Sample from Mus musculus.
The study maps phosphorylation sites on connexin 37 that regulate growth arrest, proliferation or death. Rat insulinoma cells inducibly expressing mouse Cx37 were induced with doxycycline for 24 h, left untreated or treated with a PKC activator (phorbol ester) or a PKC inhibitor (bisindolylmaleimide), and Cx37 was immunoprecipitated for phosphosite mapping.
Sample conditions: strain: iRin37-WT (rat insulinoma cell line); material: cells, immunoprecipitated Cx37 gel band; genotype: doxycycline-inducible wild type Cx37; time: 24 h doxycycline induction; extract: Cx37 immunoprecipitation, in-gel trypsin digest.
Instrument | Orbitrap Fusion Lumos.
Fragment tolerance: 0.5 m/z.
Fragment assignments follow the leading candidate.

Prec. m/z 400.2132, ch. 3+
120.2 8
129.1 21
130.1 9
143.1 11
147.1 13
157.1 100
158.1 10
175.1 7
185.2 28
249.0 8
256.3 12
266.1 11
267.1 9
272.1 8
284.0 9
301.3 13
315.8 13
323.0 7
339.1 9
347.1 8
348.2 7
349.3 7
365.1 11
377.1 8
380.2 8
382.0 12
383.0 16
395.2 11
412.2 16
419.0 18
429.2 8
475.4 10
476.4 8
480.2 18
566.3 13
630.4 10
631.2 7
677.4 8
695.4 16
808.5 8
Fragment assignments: 147.1 [y1], 157.1 [a2], 185.2 [b2], 256.3 [b3], 315.8 [y5++], 339.1 [y9+++], 347.1 [y3-H2O], 365.1 [y3], 380.2 [y6++], 630.4 [y5]
ID: ALAAIEHQM[+15.9949]AK [near certain]
Mods: oxidation on M9
Error: +0.1 ppm
Explained intensity: 39%
Source protein: Gap junction alpha-4 protein (Gja4, P28235)
Residues: 126-136
Taxon: Mus musculus
Order taken from the database: A1-L2, A4-I5, H7-Q8, M9-A10